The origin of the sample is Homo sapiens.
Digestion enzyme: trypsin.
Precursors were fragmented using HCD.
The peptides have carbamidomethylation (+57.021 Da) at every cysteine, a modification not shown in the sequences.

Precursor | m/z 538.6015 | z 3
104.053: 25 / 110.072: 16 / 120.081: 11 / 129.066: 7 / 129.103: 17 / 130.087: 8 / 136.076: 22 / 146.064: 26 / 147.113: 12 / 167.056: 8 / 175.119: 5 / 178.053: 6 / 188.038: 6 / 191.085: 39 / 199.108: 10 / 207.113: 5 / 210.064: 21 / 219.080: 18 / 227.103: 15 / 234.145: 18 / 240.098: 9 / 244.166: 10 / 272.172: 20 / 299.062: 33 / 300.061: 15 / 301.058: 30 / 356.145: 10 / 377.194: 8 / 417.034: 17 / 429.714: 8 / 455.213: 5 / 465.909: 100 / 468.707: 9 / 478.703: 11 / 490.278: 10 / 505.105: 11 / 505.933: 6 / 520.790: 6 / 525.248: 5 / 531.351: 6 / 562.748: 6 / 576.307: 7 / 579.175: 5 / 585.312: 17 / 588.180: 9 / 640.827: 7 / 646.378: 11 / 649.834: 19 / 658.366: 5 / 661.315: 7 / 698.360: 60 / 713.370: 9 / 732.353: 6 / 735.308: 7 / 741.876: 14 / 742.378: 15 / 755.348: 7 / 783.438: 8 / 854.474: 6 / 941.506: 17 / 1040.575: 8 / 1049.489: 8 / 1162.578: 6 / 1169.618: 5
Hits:
1. MSPEEVSAHDALISK, 99%
Calculated monoisotopic mass: 1612.7767 Da
Bonds covered: 12 of 14
Source protein: UPF0524 protein C3orf70 (C3orf70, A6NLC5)
Position in protein: 157-171
Protein's organism: Homo sapiens
Precursor neutral mass: 1612.783 Da
Identified fragments: 147.113 = y1, 234.145 = y2, 531.351 = y5, 646.378 = y6, 783.438 = y7, 854.474 = y8, 941.506 = y9, 1040.575 = y10, 520.790 = y10²⁺, 1169.618 = y11, 585.312 = y11²⁺, 649.834 = y12²⁺, 698.360 = y13²⁺, 465.909 = y13³⁺, 741.876 = y14²⁺, 219.080 = b2, 129.103 = y1-H2O, 130.087 = y1-NH3, 576.307 = y11-H2O²⁺, 640.827 = y12-H2O²⁺, 191.085 = a2, 356.145 = internal PEE, 455.213 = internal PEEV, 104.053 = Imm-M, 110.072 = Imm-H, 742.378 = y14²⁺+i